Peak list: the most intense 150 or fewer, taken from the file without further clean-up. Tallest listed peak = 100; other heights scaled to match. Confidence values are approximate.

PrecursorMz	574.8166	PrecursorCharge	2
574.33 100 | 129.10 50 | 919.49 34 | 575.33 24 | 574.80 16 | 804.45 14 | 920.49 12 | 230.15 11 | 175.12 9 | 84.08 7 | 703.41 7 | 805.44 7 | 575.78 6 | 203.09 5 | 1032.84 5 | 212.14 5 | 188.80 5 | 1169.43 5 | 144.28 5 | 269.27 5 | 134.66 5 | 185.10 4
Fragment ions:
y1 +R	175.12
y6	703.41
y7 +T	804.45
b2 +TK	230.15
b2-H2O	212.14
immonium K-NH3	84.08
Likeliest peptide: TKDTTIINSR 90%
Chemical formula: C47H85N15O18 | Matched intensity: 16% | Bonds covered: 4 of 9 | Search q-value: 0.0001 | Protein's organism: Bacillus atrophaeus | Observed mass: 1147.619 Da | Order not fixed by the main ion series: T1-K2, T5-S9

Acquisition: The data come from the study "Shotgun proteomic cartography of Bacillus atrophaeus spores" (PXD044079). The specimen is from Bacillus atrophaeus ATCC 9372. Recorded for this sample: strain: ATCC 9372; material: spores; extract: SDS-PAGE single band, trypsin digest. Digestion of the proteins employed trypsin. The experiment used Q Exactive HF as its mass spectrometer.